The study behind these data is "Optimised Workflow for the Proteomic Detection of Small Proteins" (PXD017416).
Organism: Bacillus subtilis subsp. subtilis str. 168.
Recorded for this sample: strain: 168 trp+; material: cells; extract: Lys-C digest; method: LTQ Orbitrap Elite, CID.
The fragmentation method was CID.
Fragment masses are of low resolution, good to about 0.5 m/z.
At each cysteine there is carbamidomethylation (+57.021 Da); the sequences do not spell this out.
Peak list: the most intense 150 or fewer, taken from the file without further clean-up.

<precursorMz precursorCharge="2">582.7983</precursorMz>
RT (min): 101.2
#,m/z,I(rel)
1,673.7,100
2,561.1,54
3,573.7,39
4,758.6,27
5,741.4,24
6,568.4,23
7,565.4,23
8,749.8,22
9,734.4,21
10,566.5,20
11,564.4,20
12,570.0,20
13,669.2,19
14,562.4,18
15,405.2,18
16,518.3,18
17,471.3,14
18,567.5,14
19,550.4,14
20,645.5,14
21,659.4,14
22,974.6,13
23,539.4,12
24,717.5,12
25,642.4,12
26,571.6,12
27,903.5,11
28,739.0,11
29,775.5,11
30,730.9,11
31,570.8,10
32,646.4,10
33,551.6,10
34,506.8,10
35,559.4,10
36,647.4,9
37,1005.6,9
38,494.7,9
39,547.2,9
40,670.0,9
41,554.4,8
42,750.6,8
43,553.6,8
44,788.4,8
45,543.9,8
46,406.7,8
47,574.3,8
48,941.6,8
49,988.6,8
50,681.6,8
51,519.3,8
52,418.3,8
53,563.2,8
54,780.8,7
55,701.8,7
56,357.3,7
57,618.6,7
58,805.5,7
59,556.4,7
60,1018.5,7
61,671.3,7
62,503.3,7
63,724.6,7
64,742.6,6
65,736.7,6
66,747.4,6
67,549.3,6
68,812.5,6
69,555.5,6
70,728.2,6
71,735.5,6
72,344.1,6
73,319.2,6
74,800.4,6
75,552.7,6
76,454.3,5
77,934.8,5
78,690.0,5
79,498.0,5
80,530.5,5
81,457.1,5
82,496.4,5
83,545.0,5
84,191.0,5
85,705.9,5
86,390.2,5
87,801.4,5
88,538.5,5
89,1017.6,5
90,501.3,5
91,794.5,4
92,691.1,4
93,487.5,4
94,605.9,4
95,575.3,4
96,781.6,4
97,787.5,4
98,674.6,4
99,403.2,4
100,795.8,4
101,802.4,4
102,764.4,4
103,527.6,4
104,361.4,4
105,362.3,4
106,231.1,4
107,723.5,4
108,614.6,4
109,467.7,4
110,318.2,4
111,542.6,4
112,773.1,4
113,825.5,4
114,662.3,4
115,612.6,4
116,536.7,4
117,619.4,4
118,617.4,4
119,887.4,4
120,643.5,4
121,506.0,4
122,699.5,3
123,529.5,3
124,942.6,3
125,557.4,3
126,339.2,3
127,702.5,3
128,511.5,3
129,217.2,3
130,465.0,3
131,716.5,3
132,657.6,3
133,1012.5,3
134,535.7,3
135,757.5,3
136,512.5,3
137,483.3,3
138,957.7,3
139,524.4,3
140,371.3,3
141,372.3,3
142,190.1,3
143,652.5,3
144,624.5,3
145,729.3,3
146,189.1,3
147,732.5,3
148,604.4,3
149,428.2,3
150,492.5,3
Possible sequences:
#1 (carb)-FAGAEVESALK, uncertain, 40%
Neutral mass: 1163.582 Da
What each peak is: b1+ at 191.0; b3+ at 319.2; b4+ at 390.2; y4+ at 418.3; y5+ at 547.2; precursor-H2O++ at 573.7; b7+ at 747.4; y7+ at 775.5; y9+ at 903.5; y10+ at 974.6; b10+ at 1018.5